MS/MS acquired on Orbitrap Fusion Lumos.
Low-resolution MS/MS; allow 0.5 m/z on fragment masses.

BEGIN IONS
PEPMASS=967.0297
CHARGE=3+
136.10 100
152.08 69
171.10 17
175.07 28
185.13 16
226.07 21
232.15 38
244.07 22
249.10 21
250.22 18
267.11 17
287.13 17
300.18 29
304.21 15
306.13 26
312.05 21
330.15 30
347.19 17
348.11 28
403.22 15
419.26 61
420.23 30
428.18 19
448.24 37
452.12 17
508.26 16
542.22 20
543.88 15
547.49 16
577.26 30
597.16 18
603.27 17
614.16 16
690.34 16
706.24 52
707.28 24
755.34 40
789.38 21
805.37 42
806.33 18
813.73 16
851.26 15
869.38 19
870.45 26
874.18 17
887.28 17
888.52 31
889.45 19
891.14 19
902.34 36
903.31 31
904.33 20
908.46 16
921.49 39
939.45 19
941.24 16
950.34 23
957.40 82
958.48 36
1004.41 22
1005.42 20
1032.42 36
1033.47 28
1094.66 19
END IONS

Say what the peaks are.
175.07 is y1 | 232.15 is y2 | 448.24 is y4 | 577.26 is y5 | 706.24 is y6 | 805.37 is y7 | 403.22 is y7(2+) | 304.21 is b2 | 419.26 is b3 | 789.38 is b7 | 452.12 is b8(2+) | 1032.42 is b9 | 874.18 is b15(2+) | 957.40 is b16(2+) | 908.46 is b16-H3PO4(2+) | 1004.41 is a9 | 287.13 is b2-NH3 or b5(2+) | 707.28 is y6 isotope | 806.33 is y7 isotope | 1033.47 is b9 isotope

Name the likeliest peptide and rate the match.
FRDPGSENEFADDEHS[+79.9663]T[+79.9663]VEESEGR
ID confidence: almost certain
Alternatives: none

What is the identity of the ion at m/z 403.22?
It is y7(2+) at m/z 403.22: the last 7 residues (VEESEGR), charge 2+.

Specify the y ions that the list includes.
y1, y2, y4, y5, y6 and y7.

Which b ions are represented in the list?
b2, b3, b7, b8, b9, b15 and b16.

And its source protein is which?
Sodium channel protein type 8 subunit alpha (Scn8a, Q9WTU3), residues 574 to 597.